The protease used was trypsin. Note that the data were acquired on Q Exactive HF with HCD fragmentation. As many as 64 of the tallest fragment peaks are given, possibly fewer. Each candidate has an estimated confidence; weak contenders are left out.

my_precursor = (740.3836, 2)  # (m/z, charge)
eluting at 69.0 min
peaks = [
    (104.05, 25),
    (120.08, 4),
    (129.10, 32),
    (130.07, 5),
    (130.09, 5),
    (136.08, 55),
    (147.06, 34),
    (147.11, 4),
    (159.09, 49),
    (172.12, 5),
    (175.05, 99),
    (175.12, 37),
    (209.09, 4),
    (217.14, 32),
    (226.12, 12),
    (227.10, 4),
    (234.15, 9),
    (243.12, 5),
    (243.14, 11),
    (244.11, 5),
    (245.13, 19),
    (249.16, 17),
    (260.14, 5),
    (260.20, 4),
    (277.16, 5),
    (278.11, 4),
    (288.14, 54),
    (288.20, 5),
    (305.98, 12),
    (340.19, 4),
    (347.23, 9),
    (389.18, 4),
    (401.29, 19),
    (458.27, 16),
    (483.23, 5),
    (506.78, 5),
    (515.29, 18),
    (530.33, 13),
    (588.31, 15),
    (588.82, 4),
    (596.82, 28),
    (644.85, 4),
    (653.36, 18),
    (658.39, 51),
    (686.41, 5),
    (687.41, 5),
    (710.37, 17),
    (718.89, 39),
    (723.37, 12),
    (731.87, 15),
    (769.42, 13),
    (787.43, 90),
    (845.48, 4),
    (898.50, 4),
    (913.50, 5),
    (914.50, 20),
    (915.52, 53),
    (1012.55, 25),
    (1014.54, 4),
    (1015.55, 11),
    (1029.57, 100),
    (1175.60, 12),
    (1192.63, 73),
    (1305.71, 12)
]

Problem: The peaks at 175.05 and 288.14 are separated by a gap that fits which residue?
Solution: The residue matching the gap of 113.09 is leucine or isoleucine (L/I), residue mass 113.08.

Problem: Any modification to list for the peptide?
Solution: The answer is yes: carbamylation on the N-terminus.

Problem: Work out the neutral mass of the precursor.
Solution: By the relation M = (m/z − 1.00728) × 2, M is 1478.753 Da.

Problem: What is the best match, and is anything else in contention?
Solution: [Carbamyl]-MLYNKEQELLR [90%]

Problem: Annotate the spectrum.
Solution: 175.12 = y1; 288.20 = y2; 401.29 = y3; 530.33 = y4; 658.39 = y5; 787.43 = y6; 915.52 = y7; 458.27 = y7(2+); 1029.57 = y8; 515.29 = y8(2+); 1192.63 = y9; 596.82 = y9(2+); 1305.71 = y10; 653.36 = y10(2+); 175.05 = b1; 288.14 = b2; 769.42 = y6-H2O; 898.50 = y7-NH3; 1012.55 = y8-NH3; 506.78 = y8-NH3(2+); 1175.60 = y9-NH3; 588.31 = y9-NH3(2+); 644.85 = y10-NH3(2+); 147.06 = a1; 260.14 = a2; 731.87 = p-NH3(2+); 243.14 = NK internal; 249.16 = LY-CO internal; 277.16 = LY internal; 278.11 = YN internal; 104.05 = Imm-M; 136.08 = Imm-Y

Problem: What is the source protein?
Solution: Acyl-CoA dehydrogenase, short-chain specific (acdB, Q188I5), residues 1 to 11.